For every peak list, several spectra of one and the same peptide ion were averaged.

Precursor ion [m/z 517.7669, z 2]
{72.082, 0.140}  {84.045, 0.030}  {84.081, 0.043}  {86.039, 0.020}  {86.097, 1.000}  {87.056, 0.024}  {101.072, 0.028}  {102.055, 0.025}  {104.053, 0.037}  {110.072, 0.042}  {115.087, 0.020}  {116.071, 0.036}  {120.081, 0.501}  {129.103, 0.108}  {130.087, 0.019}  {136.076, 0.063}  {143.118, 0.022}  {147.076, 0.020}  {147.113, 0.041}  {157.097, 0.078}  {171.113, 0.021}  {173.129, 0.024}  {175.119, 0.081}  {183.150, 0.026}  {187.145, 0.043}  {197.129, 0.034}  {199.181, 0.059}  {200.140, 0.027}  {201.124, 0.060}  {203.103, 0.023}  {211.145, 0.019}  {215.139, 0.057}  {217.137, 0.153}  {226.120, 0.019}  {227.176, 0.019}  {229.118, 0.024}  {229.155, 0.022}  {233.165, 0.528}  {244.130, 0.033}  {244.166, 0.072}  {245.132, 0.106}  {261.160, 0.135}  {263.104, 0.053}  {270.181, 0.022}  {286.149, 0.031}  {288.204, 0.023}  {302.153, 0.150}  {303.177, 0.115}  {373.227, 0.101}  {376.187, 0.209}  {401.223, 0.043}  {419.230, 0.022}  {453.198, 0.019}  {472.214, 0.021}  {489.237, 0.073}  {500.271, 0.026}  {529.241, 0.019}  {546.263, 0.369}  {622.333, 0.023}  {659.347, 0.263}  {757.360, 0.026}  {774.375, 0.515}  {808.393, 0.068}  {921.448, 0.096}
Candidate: LFDLGGEQR (0.99)
Chemical formula: C45H71N13O15
Share of listed intensity explained: 68%
Cleavages seen: 7 of 8
Protein match: Adenine phosphoribosyltransferase (apt, P69503)
Protein's organism: Escherichia coli
Order taken from the database: G6-E7
Ion assignments: 84.05 -> immonium E-18, 86.10 -> immonium L/I, 101.07 -> immonium Q, 102.06 -> immonium E, 120.08 -> immonium F, 143.12 -> int(LG-28), 171.11 -> int(LG), 175.12 -> y1, 201.12 -> int(DL-28), 229.12 -> int(DL), 233.17 -> a2, 261.16 -> b2, 263.10 -> int(FD), 286.15 -> y2-17, 303.18 -> y2, 376.19 -> b3, 472.21 -> y4-17, 489.24 -> y4, 529.24 -> y5-17, 546.26 -> y5, 659.35 -> y6, 774.38 -> y7, 921.45 -> y8

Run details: Organism of origin: Escherichia coli. Fragmentation method: HCD.